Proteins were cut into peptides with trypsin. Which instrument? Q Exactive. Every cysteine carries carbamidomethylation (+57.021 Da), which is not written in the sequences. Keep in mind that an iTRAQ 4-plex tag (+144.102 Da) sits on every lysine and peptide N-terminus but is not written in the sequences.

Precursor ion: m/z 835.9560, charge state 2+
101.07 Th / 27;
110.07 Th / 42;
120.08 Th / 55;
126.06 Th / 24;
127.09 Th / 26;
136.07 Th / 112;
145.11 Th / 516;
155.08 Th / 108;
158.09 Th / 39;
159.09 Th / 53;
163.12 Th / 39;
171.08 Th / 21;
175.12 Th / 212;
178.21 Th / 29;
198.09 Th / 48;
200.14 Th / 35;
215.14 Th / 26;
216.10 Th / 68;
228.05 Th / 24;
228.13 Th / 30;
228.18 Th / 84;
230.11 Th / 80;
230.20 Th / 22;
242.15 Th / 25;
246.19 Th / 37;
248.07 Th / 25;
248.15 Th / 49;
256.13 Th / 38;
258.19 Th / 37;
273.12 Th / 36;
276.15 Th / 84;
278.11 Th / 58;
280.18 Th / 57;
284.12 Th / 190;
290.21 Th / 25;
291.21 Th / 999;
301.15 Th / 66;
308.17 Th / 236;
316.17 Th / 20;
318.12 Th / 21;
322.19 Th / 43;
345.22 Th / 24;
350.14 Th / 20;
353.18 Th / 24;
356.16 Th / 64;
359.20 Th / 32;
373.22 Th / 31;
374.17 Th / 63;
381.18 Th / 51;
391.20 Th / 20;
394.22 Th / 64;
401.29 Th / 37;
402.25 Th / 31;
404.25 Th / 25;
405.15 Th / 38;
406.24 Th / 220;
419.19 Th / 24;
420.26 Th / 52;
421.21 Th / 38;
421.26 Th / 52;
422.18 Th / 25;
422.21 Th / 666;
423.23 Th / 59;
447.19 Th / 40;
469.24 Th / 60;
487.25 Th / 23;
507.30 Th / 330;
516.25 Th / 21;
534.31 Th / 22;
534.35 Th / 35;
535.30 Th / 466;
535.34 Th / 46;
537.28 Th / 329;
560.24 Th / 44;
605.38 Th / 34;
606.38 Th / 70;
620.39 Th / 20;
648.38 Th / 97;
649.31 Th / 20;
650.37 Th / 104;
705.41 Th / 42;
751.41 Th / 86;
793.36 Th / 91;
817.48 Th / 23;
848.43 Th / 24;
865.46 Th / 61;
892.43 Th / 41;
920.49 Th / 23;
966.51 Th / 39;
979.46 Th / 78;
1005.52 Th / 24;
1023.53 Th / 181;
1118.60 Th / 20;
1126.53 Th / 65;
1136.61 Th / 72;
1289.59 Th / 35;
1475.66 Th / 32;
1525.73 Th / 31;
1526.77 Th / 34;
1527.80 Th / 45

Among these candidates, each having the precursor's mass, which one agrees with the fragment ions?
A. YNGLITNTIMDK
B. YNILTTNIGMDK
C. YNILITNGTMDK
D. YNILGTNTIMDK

YNILGTNTIMDK, option D.

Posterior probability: 0.99
Marked peaks: 136.07 -> Imm-Y, 145.11 -> intact tag, 198.09 -> internal-TN-H2O, 200.14 -> internal-NI-CO, 215.14 -> internal-TI, 216.10 -> internal-TN, 228.13 -> internal-NI, 273.12 -> internal-GTN, 280.18 -> a1, 291.21 -> y1, 308.17 -> b1, 374.17 -> internal-GTNT, 394.22 -> a2, 406.24 -> y2, 422.21 -> b2, 507.30 -> a3, 535.30 -> b3, 537.28 -> y3, 620.39 -> a4, 648.38 -> b4, 650.37 -> y4, 705.41 -> b5, 751.41 -> y5, 848.43 -> y6-NH3, 865.46 -> y6, 920.49 -> b7, 966.51 -> y7, 1005.52 -> y8-H2O, 1023.53 -> y8, 1118.60 -> y9-H2O, 1136.61 -> y9